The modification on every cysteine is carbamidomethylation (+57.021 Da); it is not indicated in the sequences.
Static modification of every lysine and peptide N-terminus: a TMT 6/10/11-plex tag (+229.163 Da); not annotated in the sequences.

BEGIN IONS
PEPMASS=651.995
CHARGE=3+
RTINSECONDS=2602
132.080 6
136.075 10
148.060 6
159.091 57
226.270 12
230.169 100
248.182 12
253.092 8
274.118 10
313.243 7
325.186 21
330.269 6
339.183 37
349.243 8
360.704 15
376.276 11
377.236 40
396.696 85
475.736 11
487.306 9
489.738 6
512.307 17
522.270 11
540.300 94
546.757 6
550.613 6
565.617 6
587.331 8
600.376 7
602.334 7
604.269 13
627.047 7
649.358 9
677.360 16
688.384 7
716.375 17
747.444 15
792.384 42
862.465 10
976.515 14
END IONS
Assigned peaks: [(136.075, "imm. Y"), (148.060, "y1"), (159.091, "imm. W"), (230.169, "intact tag"), (253.092, "int(HD)"), (339.183, "b3 2+"), (349.243, "a1"), (377.236, "b1"), (396.696, "b4 2+"), (487.306, "int(KE)"), (489.738, "b5 2+"), (512.307, "a2"), (540.300, "b2"), (546.757, "b6 2+"), (587.331, "int(NDK)"), (602.334, "int(DKE)"), (604.269, "b7 2+"), (649.358, "a3"), (677.360, "b3"), (716.375, "int(NDKE)"), (747.444, "y4"), (792.384, "b4"), (862.465, "y5"), (976.515, "y6")]
Likeliest peptide: FYHDWNDKEIE, 0.99
Elemental formula: C85[13C]8H130N18[15N]2O26
Intensity explained: 80%
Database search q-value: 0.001
Precursor neutral mass: 1952.963 Da
Peptide ends: one end was not made by the enzyme

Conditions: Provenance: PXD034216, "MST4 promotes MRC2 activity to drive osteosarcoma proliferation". Organism of origin: Homo sapiens. Recorded for this sample: strain: SaOS-2; material: osteosarcoma cells; tmt mix: MST4 overexpression and empty vector control, three replicates each. The proteins had been digested by trypsin. These are HCD spectra acquired on Orbitrap Fusion.